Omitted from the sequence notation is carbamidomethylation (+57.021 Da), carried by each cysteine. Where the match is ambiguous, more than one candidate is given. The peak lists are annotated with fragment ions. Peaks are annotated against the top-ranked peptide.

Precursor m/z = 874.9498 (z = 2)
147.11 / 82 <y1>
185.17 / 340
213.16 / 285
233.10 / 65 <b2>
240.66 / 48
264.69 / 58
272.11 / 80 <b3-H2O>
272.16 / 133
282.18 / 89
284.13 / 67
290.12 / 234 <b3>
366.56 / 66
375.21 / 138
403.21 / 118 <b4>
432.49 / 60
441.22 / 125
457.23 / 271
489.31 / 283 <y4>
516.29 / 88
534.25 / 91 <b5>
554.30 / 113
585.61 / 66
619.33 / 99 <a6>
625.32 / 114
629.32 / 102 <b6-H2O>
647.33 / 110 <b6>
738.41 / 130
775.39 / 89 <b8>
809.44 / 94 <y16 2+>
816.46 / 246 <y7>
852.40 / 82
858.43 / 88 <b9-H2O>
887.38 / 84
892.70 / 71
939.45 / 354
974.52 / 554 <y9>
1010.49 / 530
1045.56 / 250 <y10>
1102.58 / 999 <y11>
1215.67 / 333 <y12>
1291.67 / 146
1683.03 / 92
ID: MTGLMLGATGPTETQIK
Assignment confidence: 99%
Modified residues: none
Chemical formula: C74H129N19O25S2
Intensity explained: 52%
Neutral mass: 1747.885 Da
Residues whose order the peaks leave open: T9-G10, P11-E13, T14-I16

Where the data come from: Origin (species): Homo sapiens. Spectra were acquired by HCD fragmentation.